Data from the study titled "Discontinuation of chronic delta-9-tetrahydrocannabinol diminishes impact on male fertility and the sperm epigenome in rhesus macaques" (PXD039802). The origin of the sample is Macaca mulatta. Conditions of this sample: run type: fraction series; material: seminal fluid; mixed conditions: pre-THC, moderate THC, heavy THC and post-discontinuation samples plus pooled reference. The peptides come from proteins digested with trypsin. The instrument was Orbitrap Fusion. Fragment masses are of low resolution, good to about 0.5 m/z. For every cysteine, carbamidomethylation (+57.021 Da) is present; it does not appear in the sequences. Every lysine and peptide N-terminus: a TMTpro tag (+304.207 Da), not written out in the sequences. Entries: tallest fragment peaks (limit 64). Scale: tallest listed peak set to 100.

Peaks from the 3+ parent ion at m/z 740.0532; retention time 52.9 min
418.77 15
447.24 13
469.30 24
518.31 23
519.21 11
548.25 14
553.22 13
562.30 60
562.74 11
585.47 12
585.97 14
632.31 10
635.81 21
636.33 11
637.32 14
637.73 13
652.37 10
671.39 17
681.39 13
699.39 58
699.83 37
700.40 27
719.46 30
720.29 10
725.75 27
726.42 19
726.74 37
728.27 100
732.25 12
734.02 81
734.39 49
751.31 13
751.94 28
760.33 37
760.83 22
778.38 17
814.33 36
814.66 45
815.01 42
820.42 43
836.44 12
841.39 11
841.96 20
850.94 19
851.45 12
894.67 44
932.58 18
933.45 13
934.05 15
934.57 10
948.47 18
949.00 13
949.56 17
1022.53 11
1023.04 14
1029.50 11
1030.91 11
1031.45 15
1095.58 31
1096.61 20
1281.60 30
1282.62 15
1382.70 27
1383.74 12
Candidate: AVSHHTGEFQTSNPVFR [99%]
Mods: only the fixed ones | Formula: C92[13C]7H149N27[15N]2O29 | Observed mass: 2217.138 Da | Specificity: one end was not made by the enzyme | Order taken from the database: A1-H4, G7-E8, P14-V15
Ions assigned: b5++ (418.77), a2+ (447.24), b6++ (469.30), y4+ (518.31), y4+ isotope (519.21), y9++ (548.25), y14+++ or b8-H2O++ (553.22), b8++ or b3+ (562.30), y5+ (632.31), b9++ (635.81), a4+ (671.39), b4-H2O+ (681.39), b4+ (699.39), b10++ (699.83), y6+ (719.46), y6+ isotope (720.29), precursor-H2O+++ (734.02), y13++ (760.33), y7+ (820.42), b5+ (836.44), b13-H2O++ (841.96), b13++ (850.94), y8+ (948.47), b15++ (949.00), b16++ (1022.53), y9+ (1095.58), y9+ isotope (1096.61), y11+ (1281.60), y11+ isotope (1282.62), y12+ (1382.70), y12+ isotope (1383.74)